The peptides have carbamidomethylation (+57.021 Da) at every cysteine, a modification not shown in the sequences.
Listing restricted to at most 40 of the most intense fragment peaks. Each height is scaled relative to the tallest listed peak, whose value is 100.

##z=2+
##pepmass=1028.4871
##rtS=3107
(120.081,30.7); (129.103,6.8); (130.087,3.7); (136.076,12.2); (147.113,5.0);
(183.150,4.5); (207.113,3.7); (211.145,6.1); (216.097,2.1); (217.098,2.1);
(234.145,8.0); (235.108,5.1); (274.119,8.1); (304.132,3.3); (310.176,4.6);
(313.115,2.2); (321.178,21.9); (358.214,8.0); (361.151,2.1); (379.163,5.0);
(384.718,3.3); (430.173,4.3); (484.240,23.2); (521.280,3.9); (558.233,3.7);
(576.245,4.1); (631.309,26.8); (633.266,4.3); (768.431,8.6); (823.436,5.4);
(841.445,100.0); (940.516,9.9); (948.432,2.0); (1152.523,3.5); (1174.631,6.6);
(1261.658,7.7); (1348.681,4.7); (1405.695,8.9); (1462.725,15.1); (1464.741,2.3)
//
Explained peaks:
841.445 → y7
120.081 → immonium F
631.309 → y5
484.240 → y4
321.178 → y3
1462.725 → y14
136.076 → immonium Y
940.516 → y8
1405.695 → y13
274.119 → b3-18
358.214 → int PIF
234.145 → y2
1261.658 → y11
129.103 → y1-18
211.145 → int PI
823.436 → y7-18
235.108 → int SF
379.163 → b4
147.113 → y1
1348.681 → y12
183.150 → int PI-28
633.266 → b7-18
576.245 → b6-18
521.280 → int PIFY
130.087 → y1-17
207.113 → int SF-28
361.151 → b4-18
216.097 → int SQ
217.098 → int SF-18
Matches:
- GSFSSQGGSSFSVPIFYSSK [99%]
Modifications: none
Calculated mass: 2054.9585 Da
Precursor error: +0.5 ppm
Matched intensity: 89%
Backbone bonds with an ion: 12 of 19
Species: Homo sapiens
Observed mass: 2054.960 Da
Residues whose order the peaks leave open: G1-S4, S5-Q6, S10-S12, P14-I15

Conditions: Source organism: Homo sapiens. Which fragmentation method? HCD.